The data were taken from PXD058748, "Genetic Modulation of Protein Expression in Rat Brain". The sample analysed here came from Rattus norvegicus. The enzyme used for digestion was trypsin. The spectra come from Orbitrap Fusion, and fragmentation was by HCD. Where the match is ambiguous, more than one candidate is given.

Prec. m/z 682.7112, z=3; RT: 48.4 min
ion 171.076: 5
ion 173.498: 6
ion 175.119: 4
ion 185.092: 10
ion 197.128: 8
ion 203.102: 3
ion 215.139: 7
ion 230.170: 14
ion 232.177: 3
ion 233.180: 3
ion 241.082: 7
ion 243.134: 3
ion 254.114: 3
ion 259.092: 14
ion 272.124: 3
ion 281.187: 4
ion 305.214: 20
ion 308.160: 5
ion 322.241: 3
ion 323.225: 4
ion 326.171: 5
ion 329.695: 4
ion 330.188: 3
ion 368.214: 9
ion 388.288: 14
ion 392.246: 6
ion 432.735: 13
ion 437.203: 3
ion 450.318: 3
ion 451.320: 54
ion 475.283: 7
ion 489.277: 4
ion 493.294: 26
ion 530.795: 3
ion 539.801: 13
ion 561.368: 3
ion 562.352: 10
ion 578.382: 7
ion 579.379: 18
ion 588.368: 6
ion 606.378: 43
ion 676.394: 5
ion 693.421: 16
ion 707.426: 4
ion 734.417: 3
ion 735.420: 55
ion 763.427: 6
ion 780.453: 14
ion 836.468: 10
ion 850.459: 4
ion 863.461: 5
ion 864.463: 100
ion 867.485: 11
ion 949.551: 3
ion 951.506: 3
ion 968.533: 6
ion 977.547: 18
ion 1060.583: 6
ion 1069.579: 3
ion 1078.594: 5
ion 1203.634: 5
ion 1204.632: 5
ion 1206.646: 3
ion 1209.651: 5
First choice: [TMTpro]-STIEEITTSSNQK[TMTpro] (99%)
Mods: a TMTpro tag on the N-terminus and a TMTpro tag on K13 | Calculated mass: 2045.1138 Da | Mass error: -1.0 ppm | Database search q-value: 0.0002 | Protein match: Internexin neuronal intermediate filament protein, alpha (Ina, G3V8Q2) | Location: 493-505 | Protein's organism: Rattus norvegicus | Order taken from the database: none
Peak annotations:
ion 171.076: 5 ?
ion 173.498: 6 ?
ion 175.119: 4 ?
ion 185.092: 10 int TT-H2O
ion 197.128: 8 int TI-H2O
ion 203.102: 3 int TT
ion 215.139: 7 int TI
ion 230.170: 14 ?
ion 232.177: 3 ?
ion 233.180: 3 ?
ion 241.082: 7 int EE-H2O
ion 243.134: 3 int IE
ion 254.114: 3 ?
ion 259.092: 14 int EE
ion 272.124: 3 ?
ion 281.187: 4 ?
ion 305.214: 20 whole tag
ion 308.160: 5 ?
ion 322.241: 3 ?
ion 323.225: 4 ?
ion 326.171: 5 ?
ion 329.695: 4 ?
ion 330.188: 3 ?
ion 368.214: 9 ?
ion 388.288: 14 ?
ion 392.246: 6 b1
ion 432.735: 13 ?
ion 437.203: 3 ?
ion 450.318: 3 ?
ion 451.320: 54 y1
ion 475.283: 7 b2-H2O
ion 489.277: 4 ?
ion 493.294: 26 b2
ion 530.795: 3 ?
ion 539.801: 13 ?
ion 561.368: 3 y2-H2O
ion 562.352: 10 y2-NH3
ion 578.382: 7 a3
ion 579.379: 18 y2
ion 588.368: 6 b3-H2O
ion 606.378: 43 b3
ion 676.394: 5 y3-NH3
ion 693.421: 16 y3
ion 707.426: 4 a4
ion 734.417: 3 ?
ion 735.420: 55 b4
ion 763.427: 6 y4-NH3
ion 780.453: 14 y4
ion 836.468: 10 a5
ion 850.459: 4 y5-NH3
ion 863.461: 5 ?
ion 864.463: 100 b5
ion 867.485: 11 y5
ion 949.551: 3 a6
ion 951.506: 3 y6-NH3
ion 968.533: 6 y6
ion 977.547: 18 b6
ion 1060.583: 6 b7-H2O
ion 1069.579: 3 y7
ion 1078.594: 5 b7
ion 1203.634: 5 ?
ion 1204.632: 5 ?
ion 1206.646: 3 ?
ion 1209.651: 5 ?